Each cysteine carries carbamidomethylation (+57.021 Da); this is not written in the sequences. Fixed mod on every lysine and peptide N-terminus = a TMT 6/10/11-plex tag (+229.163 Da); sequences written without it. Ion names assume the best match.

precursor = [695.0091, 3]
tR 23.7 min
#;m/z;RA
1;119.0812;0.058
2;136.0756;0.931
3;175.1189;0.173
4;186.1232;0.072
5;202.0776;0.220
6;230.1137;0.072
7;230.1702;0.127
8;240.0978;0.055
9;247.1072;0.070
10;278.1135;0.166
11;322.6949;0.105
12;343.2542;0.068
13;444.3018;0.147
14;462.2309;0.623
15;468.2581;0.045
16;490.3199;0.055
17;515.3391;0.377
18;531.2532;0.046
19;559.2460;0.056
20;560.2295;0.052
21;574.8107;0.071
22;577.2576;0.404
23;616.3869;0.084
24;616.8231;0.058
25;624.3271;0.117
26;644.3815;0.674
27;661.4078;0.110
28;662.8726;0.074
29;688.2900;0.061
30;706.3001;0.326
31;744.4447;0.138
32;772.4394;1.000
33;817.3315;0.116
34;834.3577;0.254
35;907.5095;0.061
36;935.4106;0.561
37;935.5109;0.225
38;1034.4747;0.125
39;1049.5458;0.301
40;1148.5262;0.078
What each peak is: y1 +R 175.1189; y4 +GTE 462.2309; y5 +N[Deamidated] 577.2576; y6 +E 706.3001; y7 +Q 834.3577; y8 +T 935.4106; y9 +V 1034.4747; y10 +N 1148.5262; b1 +L 343.2542; b2 +T 444.3018; b3 +A 515.3391; b4 +E 644.3815; b5 +Q 772.4394; b6 +Y 935.5109; b7 +N 1049.5458; y5-H2O 559.2460; y5-NH3 560.2295; y6-H2O 688.2900; y7-NH3 817.3315; a4 616.3869; a5 744.4447; a6 907.5095; int(TQ) 230.1137; int(YN) 278.1135; imm(Y) 136.0756; cleaved tag 230.1702
Likeliest peptide: LTAEQYNVTQEN[Deamidated]GTER (near certain)
Molecular formula: C84[13C]4H140N23[15N]O34
Bond coverage: 13 of 15
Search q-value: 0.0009
Neutral mass: 2082.005 Da
Order not fixed by the main ion series: G13-E15

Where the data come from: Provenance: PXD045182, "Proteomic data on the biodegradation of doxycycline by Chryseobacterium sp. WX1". Origin (species): Chryseobacterium sp. P567. Experimental condition: strain: WX1; material: cells; time: 24 h; medium: doxycycline degradation medium. The digesting enzyme was trypsin. Acquisition details: instrument Orbitrap Exploris 480, fragmentation HCD.